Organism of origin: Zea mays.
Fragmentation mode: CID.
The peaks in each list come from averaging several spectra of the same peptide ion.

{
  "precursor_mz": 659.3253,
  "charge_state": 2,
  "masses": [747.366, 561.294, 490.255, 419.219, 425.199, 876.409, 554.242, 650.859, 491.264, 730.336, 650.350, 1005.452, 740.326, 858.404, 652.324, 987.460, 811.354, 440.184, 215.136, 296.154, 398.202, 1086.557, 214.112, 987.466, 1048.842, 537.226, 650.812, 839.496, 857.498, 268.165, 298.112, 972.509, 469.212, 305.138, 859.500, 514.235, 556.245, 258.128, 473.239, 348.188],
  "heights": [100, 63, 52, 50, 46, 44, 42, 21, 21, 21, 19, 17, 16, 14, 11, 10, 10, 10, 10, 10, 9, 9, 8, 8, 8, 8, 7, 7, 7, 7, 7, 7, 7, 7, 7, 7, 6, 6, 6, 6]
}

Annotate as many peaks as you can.
348.19: y3 +NSK, 419.22: y4 +A, 490.26: y5 +A, 561.29: y6 +A, 747.37: y7 +W, 876.41: y8 +E, 1005.45: y9 +E, 730.34: y7-NH3, 858.40: y8-H2O, 296.15: b3-NH3, 425.20: b4-NH3, 554.24: b5-NH3, 811.35: b7-NH3, 214.11: internal AAA, 491.26: y5 isotope

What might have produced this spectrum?
QALEEWAAANSK [almost certain]

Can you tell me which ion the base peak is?
Identity of m/z 747.366: y7 - the last 7 residues (WAAANSK), charge 1+.